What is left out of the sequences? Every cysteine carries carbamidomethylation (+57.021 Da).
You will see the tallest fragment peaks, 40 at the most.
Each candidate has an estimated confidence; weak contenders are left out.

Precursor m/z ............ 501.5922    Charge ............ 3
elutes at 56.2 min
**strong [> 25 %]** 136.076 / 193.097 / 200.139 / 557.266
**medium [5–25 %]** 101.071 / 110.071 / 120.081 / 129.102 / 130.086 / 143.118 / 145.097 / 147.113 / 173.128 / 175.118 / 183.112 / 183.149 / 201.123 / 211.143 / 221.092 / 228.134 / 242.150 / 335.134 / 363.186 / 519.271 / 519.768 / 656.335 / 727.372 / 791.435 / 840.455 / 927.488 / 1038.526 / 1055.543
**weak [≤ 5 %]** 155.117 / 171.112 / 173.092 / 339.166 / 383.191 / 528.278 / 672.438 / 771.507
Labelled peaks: 193.097 [a2], 136.076 [Imm-Y], 200.139 [int(NI-CO)], 557.266 [y5], 727.372 [y7], 927.488 [y9], 129.102 [y1-H2O], 221.092 [b2], 656.335 [y6], 147.113 [y1], 519.768 [y10-NH3 2+], 519.271 [y10-H2O 2+], 110.071 [Imm-H], 335.134 [b3], 228.134 [int(NI)], 101.071 [Imm-Q], 130.086 [y1-NH3], 840.455 [y8], 173.128 [int(SL-CO)], 1038.526 [y10-NH3], 183.112 [int(SL-H2O)], 143.118 [int(AV-CO)], 363.186 [y3], 1055.543 [y10], 201.123 [int(SL)], 242.150 [int(IQ)], 171.112 [int(AV)], 528.278 [y10 2+], 173.092 [y3-H2O 2+]
First choice: GYNIQSLAVGHSEK
Assignment confidence: confident
Monoisotopic mass: 1501.7525 Da
Mass error: +1.5 ppm
Share of listed intensity explained: 88%
Backbone bonds with an ion: 10 of 13
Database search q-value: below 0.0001

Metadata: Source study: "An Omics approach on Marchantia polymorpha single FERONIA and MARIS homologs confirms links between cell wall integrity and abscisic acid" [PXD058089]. Origin (species): Marchantia polymorpha. Sample details: run type: fraction series; material: thallus with rhizoids; pooled conditions: Tak-1, Tak-2, Mpfer-1, Mpmri-1; extract: strong cation exchange fractionation; fraction: SCX fraction 8. Peptides were generated by digestion with trypsin. Instrument = Q Exactive Plus; fragmentation = HCD.